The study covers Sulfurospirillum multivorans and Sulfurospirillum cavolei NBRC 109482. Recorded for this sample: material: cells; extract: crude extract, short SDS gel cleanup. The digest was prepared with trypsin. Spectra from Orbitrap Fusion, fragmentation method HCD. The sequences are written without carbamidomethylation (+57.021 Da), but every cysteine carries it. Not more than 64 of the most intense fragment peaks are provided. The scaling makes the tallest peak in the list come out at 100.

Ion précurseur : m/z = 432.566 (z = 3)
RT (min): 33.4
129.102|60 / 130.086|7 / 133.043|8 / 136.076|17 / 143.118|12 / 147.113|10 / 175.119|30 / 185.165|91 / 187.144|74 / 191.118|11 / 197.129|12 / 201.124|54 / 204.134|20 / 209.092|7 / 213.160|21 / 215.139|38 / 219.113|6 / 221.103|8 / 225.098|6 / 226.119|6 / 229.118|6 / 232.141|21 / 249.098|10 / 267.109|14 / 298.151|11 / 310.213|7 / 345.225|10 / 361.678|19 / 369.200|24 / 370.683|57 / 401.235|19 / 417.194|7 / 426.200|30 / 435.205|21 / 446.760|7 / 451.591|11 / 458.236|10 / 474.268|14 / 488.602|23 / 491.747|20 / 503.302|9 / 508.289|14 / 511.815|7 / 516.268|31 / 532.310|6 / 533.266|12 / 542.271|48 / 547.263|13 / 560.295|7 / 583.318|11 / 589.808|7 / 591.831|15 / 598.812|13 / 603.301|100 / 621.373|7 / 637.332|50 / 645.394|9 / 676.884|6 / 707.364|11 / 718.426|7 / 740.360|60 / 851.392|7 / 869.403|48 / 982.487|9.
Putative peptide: VLTLEHSFHGR (prob. 99%)
Chemical formula: C58H90N18O16; Bonds covered: 10 of 10; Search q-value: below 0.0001; Protein's organism: Sulfurospirillum multivorans; Observed mass: 1294.676 Da; Stretches of unproven order: none
Fragment matches: y1+ 175.119; y2+ 232.141; y3+ 369.200; y4+ 516.268; y5+ 603.301; y6+ 740.360; y6++ 370.683; y7+ 869.403; y7++ 435.205; y8+ 982.487; y8++ 491.747; y9++ 542.271; y10++ 598.812; b2+ 213.160; y6-H2O++ 361.678; y7-H2O+ 851.392; y7-H2O++ 426.200; y9-H2O++ 533.266; y10-H2O++ 589.808; a2+ 185.165; int(LT-CO) 187.144; int(LT-H2O) 197.129; int(LT) 215.139; int(HS) 225.098; int(EH-H2O) 249.098; int(EH) 267.109